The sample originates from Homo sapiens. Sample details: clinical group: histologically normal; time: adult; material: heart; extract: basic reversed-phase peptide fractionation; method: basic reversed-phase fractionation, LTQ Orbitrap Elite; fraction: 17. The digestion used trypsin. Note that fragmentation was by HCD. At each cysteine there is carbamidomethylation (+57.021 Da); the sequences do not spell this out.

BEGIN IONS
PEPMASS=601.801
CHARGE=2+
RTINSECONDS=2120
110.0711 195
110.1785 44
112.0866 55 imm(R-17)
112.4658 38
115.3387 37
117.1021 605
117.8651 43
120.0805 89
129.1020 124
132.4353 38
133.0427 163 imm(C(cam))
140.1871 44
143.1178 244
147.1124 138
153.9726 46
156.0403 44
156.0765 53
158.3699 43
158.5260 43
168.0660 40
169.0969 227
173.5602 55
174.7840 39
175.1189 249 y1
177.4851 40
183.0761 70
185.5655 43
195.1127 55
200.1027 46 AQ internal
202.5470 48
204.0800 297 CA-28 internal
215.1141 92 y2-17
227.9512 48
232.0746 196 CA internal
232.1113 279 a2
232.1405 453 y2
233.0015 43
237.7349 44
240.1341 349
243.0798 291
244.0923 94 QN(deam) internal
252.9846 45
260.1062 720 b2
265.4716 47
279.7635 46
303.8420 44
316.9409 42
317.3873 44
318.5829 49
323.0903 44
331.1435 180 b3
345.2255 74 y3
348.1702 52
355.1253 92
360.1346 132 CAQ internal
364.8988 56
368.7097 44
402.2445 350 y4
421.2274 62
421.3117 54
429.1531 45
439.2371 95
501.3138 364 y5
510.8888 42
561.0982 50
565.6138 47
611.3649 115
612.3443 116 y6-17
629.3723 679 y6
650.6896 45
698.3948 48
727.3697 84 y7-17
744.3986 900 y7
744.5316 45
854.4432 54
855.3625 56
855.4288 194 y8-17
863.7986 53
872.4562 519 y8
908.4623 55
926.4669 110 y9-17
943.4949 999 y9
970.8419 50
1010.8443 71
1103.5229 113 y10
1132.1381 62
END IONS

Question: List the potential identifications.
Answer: VCAQN(deam)QVGIGR - confident, 99%

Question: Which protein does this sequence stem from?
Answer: Titin (TTN, Q8WZ42), residues 19504 to 19514.